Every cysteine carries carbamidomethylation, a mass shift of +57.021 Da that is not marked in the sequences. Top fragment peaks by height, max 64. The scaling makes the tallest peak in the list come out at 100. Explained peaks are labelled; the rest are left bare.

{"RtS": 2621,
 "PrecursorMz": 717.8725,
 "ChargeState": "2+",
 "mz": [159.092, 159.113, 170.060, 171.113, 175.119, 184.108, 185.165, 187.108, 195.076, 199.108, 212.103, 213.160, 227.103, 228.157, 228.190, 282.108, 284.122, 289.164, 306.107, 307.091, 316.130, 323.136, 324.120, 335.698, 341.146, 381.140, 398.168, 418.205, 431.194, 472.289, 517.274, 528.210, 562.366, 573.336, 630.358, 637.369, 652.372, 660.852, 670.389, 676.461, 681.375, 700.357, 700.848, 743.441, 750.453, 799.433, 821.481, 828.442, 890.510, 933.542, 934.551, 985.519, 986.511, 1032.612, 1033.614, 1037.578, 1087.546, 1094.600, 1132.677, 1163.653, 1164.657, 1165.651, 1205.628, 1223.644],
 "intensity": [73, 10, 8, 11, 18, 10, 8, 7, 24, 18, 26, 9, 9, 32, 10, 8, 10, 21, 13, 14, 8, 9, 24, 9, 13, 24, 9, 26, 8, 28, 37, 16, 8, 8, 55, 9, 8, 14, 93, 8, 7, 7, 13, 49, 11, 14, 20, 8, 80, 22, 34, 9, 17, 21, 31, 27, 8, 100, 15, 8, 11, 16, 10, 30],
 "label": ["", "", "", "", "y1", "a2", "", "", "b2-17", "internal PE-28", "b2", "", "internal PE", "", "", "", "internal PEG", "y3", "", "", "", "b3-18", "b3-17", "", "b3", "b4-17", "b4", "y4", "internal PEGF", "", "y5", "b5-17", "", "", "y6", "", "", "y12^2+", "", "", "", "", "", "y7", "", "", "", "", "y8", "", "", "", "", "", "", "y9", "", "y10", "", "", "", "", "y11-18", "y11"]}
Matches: {"NPEGFFLLVEGGR": "very high, 99%"}
PTMs: none | Monoisotopic mass: 1433.7303 Da | Precursor error: +0.1 ppm | Taxon: Equus caballus | Observed mass: 1433.730 Da | Order not fixed by the main ion series: none
Probably mixed in: LVVLHLEEVMWEPTPSLR [z=3] - 213.160 -> b2, 472.289 -> y4, 573.336 -> y5, 670.389 -> y6, 799.433 -> y7, 933.542 -> b8, 1032.612 -> b9, 1163.653 -> b10

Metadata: Species sampled: Equus caballus. Paired proteomic comparison of seminal plasma and spermatozoa fractions obtained from the same ejaculates of adult stallions. The aim is to compare abundance-based functional specialization between the two semen compartments. Experimental condition: material: seminal plasma. enzyme=trypsin. MS/MS on Q Exactive HF, fragmentation by HCD.